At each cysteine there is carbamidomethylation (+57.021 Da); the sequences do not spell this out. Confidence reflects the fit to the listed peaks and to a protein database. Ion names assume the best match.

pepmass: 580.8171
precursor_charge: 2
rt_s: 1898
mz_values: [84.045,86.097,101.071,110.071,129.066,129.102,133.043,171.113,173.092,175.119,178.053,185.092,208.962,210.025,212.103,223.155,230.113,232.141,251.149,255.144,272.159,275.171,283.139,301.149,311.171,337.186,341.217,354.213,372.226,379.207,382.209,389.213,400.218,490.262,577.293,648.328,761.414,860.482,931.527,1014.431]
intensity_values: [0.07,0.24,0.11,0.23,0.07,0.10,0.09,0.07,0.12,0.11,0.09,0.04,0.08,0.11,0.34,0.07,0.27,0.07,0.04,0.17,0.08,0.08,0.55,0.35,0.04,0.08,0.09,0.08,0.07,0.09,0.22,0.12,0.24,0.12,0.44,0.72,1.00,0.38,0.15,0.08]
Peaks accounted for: [(275.171, "y2"), (389.213, "y3"), (490.262, "y4"), (577.293, "y5"), (648.328, "y6"), (761.414, "y7"), (860.482, "y8"), (931.527, "y9"), (129.066, "b2"), (230.113, "b3"), (301.149, "b4"), (400.218, "b5"), (129.102, "y1-H2O"), (212.103, "b3-H2O"), (283.139, "b4-H2O"), (382.209, "b5-H2O"), (101.071, "a2"), (372.226, "a5"), (171.113, "internal-AV"), (173.092, "internal-AT"), (272.159, "internal-TAV"), (84.045, "imm. Q-NH3"), (86.097, "imm. L/I")]
Leading candidate: GATAVIASTNQK (confidence 0.99)
PTMs: none
Monoisotopic mass: 1159.6197 Da
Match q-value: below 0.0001
Source protein: DUF2020 domain-containing protein (RAM_00160, A0A9R0NQ27)
Protein's organism: Amycolatopsis mediterranei
Precursor neutral mass: 1159.620 Da

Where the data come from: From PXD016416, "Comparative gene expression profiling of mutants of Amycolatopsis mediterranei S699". The analysed material came from Amycolatopsis mediterranei S699. Proteolytic enzyme: trypsin. The experiment used Q Exactive as its mass spectrometer.